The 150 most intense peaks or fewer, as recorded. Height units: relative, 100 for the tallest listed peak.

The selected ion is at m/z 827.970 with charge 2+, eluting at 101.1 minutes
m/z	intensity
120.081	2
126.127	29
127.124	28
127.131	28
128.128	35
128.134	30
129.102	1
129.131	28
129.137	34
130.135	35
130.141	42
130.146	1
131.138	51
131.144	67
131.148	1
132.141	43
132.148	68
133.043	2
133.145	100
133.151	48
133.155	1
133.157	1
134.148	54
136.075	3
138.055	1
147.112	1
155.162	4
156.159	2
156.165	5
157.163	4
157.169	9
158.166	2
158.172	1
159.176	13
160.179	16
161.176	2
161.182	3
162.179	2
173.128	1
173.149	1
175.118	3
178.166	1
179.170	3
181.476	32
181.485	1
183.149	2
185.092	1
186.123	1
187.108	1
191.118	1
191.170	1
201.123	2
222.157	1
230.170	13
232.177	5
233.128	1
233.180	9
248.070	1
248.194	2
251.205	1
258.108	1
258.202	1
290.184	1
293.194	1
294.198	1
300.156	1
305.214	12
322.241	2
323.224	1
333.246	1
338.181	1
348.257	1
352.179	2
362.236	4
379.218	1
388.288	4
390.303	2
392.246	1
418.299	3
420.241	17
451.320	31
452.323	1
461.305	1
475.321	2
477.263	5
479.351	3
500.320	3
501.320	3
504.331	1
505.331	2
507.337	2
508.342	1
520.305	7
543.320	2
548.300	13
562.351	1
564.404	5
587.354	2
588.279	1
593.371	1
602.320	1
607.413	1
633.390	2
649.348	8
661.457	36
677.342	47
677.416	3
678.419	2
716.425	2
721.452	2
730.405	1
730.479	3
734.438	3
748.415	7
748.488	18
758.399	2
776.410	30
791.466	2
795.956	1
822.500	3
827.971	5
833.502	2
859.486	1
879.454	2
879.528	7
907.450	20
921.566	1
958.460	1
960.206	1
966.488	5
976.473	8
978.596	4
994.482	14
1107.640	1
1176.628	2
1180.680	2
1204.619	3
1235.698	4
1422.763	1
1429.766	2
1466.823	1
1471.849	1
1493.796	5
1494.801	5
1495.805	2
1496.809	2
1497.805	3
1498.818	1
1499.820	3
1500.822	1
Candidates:
#1 [TMTpro]-DGAEVMSPLK[TMTpro]: 0.99
Modifications: a TMTpro tag on the N-terminus and a TMTpro tag on K10
Calculated mass: 1653.9257 Da
Intensity explained: 80%
Cleavages seen: 9 of 9
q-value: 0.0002
Neutral mass: 1653.925 Da
Order taken from the database: none
Annotation: y1 451.320; y2 564.404; y3 661.457; y4 748.488; y5 879.528; y6 978.596; y7 1107.640; y9 1235.698; b1 420.241; b2 477.263; b3 548.300; b4 677.342; b5 776.410; b6 907.450; b7 994.482; b9 1204.619; y4-H2O 730.479; b5-H2O 758.399; b7-H2O 976.473; a1 392.246; a3 520.305; a4 649.348; a5 748.415; a6 879.454; a7 966.488; a9 1176.628; parent++ 827.971; int(SP) 185.092; int(GAE) 258.108; int(AEV) 300.156; cleaved tag 305.214; reporter ion 126.127; reporter ion 127.124; reporter ion 127.131; reporter ion 128.128; reporter ion 128.134; reporter ion 129.131; reporter ion 129.137; reporter ion 130.135; reporter ion 130.141; reporter ion 130.146; reporter ion 131.138; reporter ion 131.144; reporter ion 131.148; reporter ion 132.141; reporter ion 132.148; reporter ion 133.145; reporter ion 133.151; reporter ion 133.155; reporter ion 133.157; reporter ion 134.148; y1 M+1 452.323

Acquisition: Species in the dataset: Homo sapiens and Mus musculus. Sample conditions: run type: fraction series; material: hippocampus; tmt channels: wild type and Crbn knockout mice (4 each); fraction: 4. For digestion, trypsin was used. The measurements used Orbitrap Eclipse as the mass spectrometer and HCD for fragmentation.